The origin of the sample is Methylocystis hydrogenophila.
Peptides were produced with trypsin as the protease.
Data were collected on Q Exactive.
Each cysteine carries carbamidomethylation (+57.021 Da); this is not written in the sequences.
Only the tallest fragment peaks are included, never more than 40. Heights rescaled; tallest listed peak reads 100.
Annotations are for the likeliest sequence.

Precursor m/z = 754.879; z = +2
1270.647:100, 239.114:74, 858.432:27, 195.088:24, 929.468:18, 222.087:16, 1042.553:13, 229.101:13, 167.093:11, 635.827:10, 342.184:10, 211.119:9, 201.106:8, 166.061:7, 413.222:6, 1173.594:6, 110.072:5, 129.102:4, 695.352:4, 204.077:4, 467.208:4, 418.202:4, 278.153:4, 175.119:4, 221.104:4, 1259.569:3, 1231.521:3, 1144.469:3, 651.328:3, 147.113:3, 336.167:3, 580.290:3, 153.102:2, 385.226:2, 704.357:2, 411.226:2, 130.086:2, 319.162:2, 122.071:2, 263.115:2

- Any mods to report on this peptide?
  No, none to report.

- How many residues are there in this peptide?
  It contains 14 residues.

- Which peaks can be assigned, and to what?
  110.072 immonium H
175.119 y1
201.106 internal-PM-CO
211.119 a2
221.104 b2-H2O
229.101 internal-PM
239.114 b2
336.167 b3
342.184 internal-PMI
413.222 internal-PMIA
418.202 y4
467.208 b4
580.290 b5
635.827 y12++
651.328 b6
695.352 y13-H2O++
704.357 y13++
858.432 y8
929.468 y9
1042.553 y10
1173.594 y11
1270.647 y12

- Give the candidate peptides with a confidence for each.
  THPMIAPTLEGGER, confident, 99%

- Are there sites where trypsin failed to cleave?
  There are none.

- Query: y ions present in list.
  y1, y4, y8, y9, y10, y11, y12 and y13.

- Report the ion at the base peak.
  The peak at m/z 1270.647 comes from y12, that is, the last 12 residues (PMIAPTLEGGER), charge 1+.